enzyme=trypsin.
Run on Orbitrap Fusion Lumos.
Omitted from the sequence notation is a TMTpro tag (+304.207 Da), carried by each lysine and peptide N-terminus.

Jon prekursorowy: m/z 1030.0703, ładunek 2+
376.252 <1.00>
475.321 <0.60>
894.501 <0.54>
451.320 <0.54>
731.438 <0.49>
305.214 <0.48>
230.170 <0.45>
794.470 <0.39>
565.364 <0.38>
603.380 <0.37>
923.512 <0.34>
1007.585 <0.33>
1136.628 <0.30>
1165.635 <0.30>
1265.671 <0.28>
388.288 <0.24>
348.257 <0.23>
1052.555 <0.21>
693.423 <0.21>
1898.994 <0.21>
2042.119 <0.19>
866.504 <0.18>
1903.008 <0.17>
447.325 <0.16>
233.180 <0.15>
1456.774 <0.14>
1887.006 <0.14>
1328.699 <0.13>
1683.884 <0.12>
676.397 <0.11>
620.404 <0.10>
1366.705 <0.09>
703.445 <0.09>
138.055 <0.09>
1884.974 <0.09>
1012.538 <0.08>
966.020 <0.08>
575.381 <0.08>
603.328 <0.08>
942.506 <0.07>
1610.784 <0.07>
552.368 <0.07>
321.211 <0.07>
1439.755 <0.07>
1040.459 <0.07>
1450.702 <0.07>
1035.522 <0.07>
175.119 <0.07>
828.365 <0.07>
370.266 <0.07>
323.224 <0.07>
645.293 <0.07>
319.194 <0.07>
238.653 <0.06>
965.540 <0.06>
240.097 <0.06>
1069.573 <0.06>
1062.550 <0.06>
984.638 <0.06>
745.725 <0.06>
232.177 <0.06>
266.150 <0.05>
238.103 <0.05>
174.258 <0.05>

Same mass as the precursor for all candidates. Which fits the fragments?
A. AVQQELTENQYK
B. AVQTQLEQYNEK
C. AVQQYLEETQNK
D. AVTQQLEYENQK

Choice C, AVQQYLEETQNK.

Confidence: very strong
Interpreted peaks: 376.252 -> b1+, 475.321 -> b2+, 894.501 -> b5+, 451.320 -> y1+, 731.438 -> b4+, 305.214 -> intact tag, 794.470 -> y4+, 565.364 -> y2+, 603.380 -> b3+, 923.512 -> y5+, 1007.585 -> b6+, 1136.628 -> b7+, 1165.635 -> y7+, 1265.671 -> b8+, 348.257 -> a1+, 1052.555 -> y6+, 693.423 -> y3+, 866.504 -> a5+, 447.325 -> a2+, 1456.774 -> y9+, 1328.699 -> y8+, 1683.884 -> y11+, 676.397 -> y3-NH3+, 703.445 -> a4+, 575.381 -> a3+, 1035.522 -> y6-NH3+